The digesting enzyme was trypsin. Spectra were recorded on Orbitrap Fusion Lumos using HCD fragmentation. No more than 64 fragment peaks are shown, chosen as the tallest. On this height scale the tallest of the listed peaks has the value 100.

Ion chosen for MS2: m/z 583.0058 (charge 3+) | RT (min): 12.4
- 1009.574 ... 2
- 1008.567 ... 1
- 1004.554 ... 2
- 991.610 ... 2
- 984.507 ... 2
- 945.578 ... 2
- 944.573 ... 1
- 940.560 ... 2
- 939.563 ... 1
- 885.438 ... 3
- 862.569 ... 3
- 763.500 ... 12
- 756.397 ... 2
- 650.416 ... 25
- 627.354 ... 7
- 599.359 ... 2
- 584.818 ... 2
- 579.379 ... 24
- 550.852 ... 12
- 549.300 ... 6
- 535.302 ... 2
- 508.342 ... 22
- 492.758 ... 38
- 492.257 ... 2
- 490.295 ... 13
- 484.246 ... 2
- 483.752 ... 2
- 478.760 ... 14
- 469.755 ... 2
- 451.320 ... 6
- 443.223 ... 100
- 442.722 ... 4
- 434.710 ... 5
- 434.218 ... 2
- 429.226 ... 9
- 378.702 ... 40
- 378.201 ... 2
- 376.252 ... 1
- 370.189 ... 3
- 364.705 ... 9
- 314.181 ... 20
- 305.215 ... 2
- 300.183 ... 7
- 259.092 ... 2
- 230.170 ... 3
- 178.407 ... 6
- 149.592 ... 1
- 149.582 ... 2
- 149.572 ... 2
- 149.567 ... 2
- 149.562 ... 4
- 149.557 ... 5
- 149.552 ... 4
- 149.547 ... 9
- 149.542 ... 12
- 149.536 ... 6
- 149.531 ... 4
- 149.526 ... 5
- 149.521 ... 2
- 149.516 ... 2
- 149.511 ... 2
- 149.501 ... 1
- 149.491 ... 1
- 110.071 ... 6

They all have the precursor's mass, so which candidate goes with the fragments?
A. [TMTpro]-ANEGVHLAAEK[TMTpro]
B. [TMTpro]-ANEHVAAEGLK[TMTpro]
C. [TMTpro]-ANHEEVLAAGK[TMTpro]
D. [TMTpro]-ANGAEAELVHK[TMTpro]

Answer: C

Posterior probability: 0.99
Peak labels: 110.071 immonium H | 259.092 internal EE | 305.215 intact tag | 314.181 b3++ | 370.189 b4-NH3++ | 376.252 b1+ | 378.702 b4++ | 434.218 b5-H2O++ | 434.710 b5-NH3++ | 443.223 b5++ | 451.320 y1+ | 483.752 b6-H2O++ | 484.246 b6-NH3++ | 490.295 b2+ | 492.758 b6++ | 508.342 y2+ | 549.300 b7++ | 579.379 y3+ | 584.818 b8++ | 599.359 a3+ | 627.354 b3+ | 650.416 y4+ | 756.397 b4+ | 763.500 y5+ | 862.569 y6+ | 885.438 b5+ | 984.507 b6+ | 991.610 y7+